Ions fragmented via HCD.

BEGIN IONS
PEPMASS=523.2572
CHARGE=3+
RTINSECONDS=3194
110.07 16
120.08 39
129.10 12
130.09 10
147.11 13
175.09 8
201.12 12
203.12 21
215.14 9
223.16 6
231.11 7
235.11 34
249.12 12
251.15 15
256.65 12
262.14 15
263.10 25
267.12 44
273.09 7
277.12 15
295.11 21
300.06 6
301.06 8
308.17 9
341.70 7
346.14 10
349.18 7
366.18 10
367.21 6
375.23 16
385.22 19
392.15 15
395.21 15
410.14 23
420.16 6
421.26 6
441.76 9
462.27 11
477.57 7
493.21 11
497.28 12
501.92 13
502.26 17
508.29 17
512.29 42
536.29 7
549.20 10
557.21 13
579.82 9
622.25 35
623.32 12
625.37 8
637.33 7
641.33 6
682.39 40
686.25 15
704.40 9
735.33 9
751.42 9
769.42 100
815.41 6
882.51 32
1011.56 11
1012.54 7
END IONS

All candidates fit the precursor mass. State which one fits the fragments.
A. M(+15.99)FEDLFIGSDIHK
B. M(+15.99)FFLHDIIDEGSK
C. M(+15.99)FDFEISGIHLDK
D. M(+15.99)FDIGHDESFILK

Candidate C: M(+15.99)FDFEISGIHLDK. How many b and y ions does each candidate match? 7 for A, 3 for B, 19 for C and 5 for D.

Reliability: 0.99
Peak annotations: 147.11 y1 | 262.14 y2 | 375.23 y3 | 512.29 y4 | 256.65 y4^2 | 625.37 y5 | 682.39 y6 | 341.70 y6^2 | 769.42 y7 | 385.22 y7^2 | 882.51 y8 | 441.76 y8^2 | 1011.56 y9 | 579.82 y10^2 | 637.33 y11^2 | 295.11 b2 | 410.14 b3 | 557.21 b4 | 686.25 b5 | 129.10 y1-H2O | 130.09 y1-NH3 | 751.42 y7-H2O | 497.28 y9-H2O^2 | 231.11 b2-CH4SO | 346.14 b3-CH4SO | 493.21 b4-CH4SO | 622.25 b5-CH4SO | 735.33 b6-CH4SO | 267.12 a2 | 501.92 precursor-CH4SO^3 | 201.12 internal IS | 223.16 internal IH-CO | 235.11 internal FD-CO | 249.12 internal FE-CO | 251.15 internal IH | 263.10 internal FD | 277.12 internal FE | 308.17 internal GIH | 366.18 internal HLD | 392.15 internal DFE | 395.21 internal SGIH | 421.26 internal GIHL | 110.07 H immonium | 120.08 F immonium | 502.26 precursor-CH4SO^3 iso1